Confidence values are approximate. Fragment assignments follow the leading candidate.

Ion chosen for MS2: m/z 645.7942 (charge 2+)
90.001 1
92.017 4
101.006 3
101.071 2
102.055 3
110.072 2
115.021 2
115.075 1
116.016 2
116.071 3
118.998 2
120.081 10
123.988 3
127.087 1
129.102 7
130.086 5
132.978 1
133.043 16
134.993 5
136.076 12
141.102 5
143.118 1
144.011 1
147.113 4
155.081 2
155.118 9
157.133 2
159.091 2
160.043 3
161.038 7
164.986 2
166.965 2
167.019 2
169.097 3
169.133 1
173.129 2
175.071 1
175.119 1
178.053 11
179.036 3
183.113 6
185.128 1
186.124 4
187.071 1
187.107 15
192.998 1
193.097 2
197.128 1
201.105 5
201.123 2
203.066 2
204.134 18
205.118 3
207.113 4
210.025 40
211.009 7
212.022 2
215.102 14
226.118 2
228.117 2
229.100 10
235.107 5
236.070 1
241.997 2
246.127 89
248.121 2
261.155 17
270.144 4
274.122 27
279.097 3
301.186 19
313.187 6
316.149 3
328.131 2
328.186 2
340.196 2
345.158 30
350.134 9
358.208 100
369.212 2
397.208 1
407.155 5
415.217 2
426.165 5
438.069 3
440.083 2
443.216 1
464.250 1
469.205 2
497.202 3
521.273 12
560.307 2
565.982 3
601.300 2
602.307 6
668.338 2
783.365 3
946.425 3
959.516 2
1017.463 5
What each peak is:
120.081 → F immonium
127.087 → int. PG-CO
133.043 → a1
136.076 → Y immonium
155.081 → int. PG
157.133 → int. LA-CO
185.128 → int. LA
186.124 → y1-H2O
187.107 → y1-NH3
204.134 → y1
207.113 → int. AY-CO
235.107 → int. AY
246.127 → a2
261.155 → y2
274.122 → b2
279.097 → int. YD
340.196 → y3-H2O
345.158 → b3
350.134 → int. AYD
358.208 → y3
426.165 → int. YDF
497.202 → int. AYDF
521.273 → y4
668.338 → y5
783.365 → y6
946.425 → y7
1017.463 → y8
Sequence: C(+57.02)LAYDFYPGK(+57.02) (confidence 70%)

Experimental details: The origin of the sample is Homo sapiens. Sample conditions: material: eccrine sweat; clinical group: healthy. Cleaved with trypsin. MS instrument: Q Exactive Plus. Peaks come from MaxQuant's processed lists, in which most multiply charged fragments are given as 1+.